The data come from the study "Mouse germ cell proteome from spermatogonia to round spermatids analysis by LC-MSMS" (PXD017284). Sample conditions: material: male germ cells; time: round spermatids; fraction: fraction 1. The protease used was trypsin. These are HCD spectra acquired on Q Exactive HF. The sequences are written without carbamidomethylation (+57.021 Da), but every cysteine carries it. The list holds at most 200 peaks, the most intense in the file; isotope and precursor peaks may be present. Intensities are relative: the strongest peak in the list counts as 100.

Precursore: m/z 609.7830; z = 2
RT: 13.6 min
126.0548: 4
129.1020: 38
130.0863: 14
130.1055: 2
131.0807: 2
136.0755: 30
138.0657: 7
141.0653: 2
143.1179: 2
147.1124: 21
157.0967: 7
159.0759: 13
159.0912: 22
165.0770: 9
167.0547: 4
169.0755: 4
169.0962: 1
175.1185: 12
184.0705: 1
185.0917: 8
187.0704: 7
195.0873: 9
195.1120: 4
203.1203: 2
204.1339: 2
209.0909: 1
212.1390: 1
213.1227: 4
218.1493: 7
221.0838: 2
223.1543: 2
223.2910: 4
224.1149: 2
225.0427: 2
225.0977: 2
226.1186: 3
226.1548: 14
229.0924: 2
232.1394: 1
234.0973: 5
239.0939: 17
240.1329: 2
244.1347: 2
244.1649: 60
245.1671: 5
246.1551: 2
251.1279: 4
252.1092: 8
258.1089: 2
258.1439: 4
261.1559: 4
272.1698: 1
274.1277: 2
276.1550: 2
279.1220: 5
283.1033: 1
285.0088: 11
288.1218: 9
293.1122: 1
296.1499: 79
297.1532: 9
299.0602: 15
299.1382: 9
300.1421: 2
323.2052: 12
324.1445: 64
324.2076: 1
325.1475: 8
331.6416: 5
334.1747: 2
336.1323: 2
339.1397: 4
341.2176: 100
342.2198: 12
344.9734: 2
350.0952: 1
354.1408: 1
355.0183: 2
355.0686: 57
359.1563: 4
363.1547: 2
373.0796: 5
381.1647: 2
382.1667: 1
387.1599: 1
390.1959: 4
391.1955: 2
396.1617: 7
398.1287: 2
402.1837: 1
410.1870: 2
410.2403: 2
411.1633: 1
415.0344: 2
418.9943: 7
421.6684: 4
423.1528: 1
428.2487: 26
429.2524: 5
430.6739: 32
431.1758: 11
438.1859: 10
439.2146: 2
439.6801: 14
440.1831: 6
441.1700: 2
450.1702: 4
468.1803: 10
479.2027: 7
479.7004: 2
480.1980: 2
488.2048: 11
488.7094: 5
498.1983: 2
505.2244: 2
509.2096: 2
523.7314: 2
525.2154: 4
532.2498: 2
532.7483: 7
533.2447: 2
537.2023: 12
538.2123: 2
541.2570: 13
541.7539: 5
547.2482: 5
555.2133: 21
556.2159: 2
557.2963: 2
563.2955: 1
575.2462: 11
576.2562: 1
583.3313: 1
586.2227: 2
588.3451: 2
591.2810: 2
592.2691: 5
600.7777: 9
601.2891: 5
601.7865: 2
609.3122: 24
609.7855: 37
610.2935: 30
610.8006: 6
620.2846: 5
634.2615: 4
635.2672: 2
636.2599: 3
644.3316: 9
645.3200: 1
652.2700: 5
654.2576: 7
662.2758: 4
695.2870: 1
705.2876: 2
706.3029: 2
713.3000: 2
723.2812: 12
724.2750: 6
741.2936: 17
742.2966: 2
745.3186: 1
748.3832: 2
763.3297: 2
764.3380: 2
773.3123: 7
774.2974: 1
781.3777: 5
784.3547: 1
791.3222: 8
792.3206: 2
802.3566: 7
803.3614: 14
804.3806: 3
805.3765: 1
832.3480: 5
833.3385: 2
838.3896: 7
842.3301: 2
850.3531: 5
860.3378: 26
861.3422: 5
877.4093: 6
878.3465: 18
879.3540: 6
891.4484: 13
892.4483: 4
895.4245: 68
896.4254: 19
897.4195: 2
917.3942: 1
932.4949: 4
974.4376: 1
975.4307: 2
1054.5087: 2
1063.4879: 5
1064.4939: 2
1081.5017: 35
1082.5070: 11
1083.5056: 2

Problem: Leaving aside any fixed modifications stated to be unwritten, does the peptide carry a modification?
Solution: None to report.

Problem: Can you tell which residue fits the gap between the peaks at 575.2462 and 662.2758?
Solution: Subtraction gives 87.0296, which matches the residue mass of serine (S) (87.0320).

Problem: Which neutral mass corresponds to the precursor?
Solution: 1217.551 Da, i.e. (m/z − 1.00728) × 2.

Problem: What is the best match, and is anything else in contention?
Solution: HWGGHSESPPK
Estimated confidence: 0.99

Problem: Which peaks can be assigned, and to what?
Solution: y3 (341.2176) | a2 (296.1499) | y9 (895.4245) | b2 (324.1445) | y2 (244.1649) | y1-H2O (129.1020) | precursor^2 (609.7855) | y10 (1081.5017) | b8-H2O^2 (430.6739) | y4 (428.2487) | b8-H2O (860.3378) | W immonium (159.0912) | y1 (147.1124) | y9 13C (896.4254) | b8 (878.3465) | y2-H2O (226.1548) | b8^2 (439.6801) | y1-NH3 (130.0863) | y10^2 (541.2570) | y3 13C (342.2198) | y3-H2O (323.2052) | y10 13C (1082.5070) | b5 (575.2462) | b8-H2O^2 13C (431.1758) | b9^2 (488.2048) | b4 (438.1859) | precursor-H2O^2 (600.7777) | b5^2 (288.1218) | internal GH (195.0873) | a2 13C (297.1532) | internal SP (185.0917) | b7 (791.3222) | internal GGH (252.1092) | b2 13C (325.1475) | y10-NH3^2 (532.7483) | b7^2 (396.1617) | b7-H2O (773.3123) | b9-H2O^2 (479.2027) | internal SP-CO (157.0967) | b8^2 13C (440.1831) | y9-H2O (877.4093) | b8 13C (879.3540) | a8 (850.3531) | b5-H2O^2 (279.1220) | b9^2 13C (488.7094) | y2 13C (245.1671) | a5 (547.2482) | b6^2 (331.6416) | b8-H2O 13C (861.3422) | y10-H2O (1063.4879) | y10^2 13C (541.7539) | y7 (781.3777) | y4 13C (429.2524) | internal GGHS (339.1397) | internal PP (195.1120) | b6 (662.2758) | y9-H2O^2 (439.2146) | b7 13C (792.3206) | y10 13C2 (1083.5056) | y10-H2O 13C (1064.4939) | internal HS (225.0977) | b3 (381.1647) | b3-H2O (363.1547) | internal HSES (441.1700) | b9-H2O^2 13C2 (480.1980) | y1-H2O 13C (130.1055) | y5 (557.2963) | y4-H2O (410.2403) | y10-H2O^2 (532.2498) | b9-H2O^2 13C (479.7004) | internal HSE (354.1408) | b7-H2O^2 (387.1599) | internal GHSE (411.1633) | y3-H2O 13C (324.2076)

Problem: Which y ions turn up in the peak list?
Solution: y1, y2, y3, y4, y5, y7, y9 and y10.